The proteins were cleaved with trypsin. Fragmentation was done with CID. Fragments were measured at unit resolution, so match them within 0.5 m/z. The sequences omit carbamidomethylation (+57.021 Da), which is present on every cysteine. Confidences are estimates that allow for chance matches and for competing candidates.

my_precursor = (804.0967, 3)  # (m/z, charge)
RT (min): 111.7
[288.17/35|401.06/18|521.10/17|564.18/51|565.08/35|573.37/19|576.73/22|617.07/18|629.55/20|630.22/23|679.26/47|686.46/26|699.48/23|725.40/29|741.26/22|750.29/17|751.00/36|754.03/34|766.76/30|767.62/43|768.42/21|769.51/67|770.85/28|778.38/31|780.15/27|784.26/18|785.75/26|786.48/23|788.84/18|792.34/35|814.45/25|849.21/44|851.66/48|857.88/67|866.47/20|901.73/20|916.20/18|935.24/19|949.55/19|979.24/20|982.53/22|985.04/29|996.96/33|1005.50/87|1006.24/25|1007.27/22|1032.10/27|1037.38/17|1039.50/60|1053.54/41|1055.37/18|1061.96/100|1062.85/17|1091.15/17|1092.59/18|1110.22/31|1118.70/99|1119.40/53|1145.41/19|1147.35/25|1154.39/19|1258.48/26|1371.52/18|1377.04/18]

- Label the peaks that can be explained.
  288.17 [y2] | 564.18 [y4] | 573.37 [b11++] | 576.73 [y9++] | 679.26 [y5] | 686.46 [b13++] | 778.38 [y6] | 866.47 [b16++] | 1005.50 [b18++] | 1039.50 [y8] | 1061.96 [b19++] | 1091.15 [y19++] | 1118.70 [b20++] | 1145.41 [b11] | 1258.48 [b12]

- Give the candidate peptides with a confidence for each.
  TQTGNTTTINIIICTVDYLLR
P(correct): 0.99

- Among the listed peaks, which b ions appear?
  b11, b12, b13, b16, b18, b19 and b20.

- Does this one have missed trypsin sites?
  Zero.